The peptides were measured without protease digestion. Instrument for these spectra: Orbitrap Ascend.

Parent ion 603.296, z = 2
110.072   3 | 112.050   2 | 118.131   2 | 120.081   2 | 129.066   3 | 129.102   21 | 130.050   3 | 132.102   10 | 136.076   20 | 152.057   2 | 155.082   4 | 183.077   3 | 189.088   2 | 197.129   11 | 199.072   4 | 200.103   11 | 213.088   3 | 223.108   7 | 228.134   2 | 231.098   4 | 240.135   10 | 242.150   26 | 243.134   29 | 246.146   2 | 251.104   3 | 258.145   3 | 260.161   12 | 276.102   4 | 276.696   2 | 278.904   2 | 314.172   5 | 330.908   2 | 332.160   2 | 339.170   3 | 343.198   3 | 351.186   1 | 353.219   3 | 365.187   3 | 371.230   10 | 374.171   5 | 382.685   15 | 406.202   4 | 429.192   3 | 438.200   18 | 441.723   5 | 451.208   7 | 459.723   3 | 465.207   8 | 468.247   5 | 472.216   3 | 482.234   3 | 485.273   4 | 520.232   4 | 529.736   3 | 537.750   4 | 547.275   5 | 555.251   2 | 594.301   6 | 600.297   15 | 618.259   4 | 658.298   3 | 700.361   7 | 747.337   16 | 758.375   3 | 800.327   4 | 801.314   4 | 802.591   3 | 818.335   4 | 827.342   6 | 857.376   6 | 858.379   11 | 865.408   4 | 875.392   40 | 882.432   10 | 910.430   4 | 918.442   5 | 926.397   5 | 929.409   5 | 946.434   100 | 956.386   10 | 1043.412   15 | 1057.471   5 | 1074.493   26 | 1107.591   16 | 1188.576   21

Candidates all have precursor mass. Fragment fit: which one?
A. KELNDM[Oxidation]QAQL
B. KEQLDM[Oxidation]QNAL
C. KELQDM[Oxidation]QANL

A, peptide KELNDM[Oxidation]QAQL. In terms of matched b and y ions, the counts are 13 for A, 4 for B and 6 for C.

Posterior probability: 0.99
Fragment ions:
* 132.10 = y1
* 200.10 = internal QA
* 228.13 = internal LN
* 240.14 = b2-H2O
* 242.15 = y2-H2O
* 243.13 = y2-NH3
* 258.15 = b2
* 260.16 = y2
* 276.10 = internal M[Oxidation]Q
* 314.17 = y3-NH3
* 353.22 = b3-H2O
* 371.23 = b3
* 374.17 = b6++
* 429.19 = b7-H2O++
* 438.20 = b7++
* 465.21 = b8-NH3++
* 468.25 = b4-NH3
* 485.27 = b4
* 537.75 = b9++
* 600.30 = b5
* 747.34 = b6
* 818.34 = y7-NH3
* 857.38 = b7-H2O
* 875.39 = b7
* 882.43 = b8-CH4SO
* 918.44 = a8
* 929.41 = b8-NH3
* 946.43 = b8
* 1057.47 = b9-NH3
* 1074.49 = b9